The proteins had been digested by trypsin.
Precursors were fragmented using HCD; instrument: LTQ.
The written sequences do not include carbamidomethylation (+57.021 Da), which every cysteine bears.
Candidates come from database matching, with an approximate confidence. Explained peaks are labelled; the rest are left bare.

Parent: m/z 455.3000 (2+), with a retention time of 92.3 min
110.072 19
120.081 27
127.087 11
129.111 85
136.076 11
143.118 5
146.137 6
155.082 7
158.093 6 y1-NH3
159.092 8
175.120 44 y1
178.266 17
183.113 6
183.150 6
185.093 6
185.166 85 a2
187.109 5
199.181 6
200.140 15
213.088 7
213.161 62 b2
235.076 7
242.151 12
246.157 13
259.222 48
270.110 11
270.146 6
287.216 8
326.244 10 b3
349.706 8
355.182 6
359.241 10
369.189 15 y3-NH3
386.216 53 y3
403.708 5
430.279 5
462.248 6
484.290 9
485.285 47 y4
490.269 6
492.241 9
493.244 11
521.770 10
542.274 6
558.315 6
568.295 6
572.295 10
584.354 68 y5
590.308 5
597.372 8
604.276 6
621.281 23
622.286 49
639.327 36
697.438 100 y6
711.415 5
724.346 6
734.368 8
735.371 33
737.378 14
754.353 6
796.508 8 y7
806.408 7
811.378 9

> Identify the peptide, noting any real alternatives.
{"LVIVVPNR": "near certain"}

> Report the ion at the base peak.
That peak, m/z 697.438, is y6: the last 6 residues (IVVPNR), charge 1+.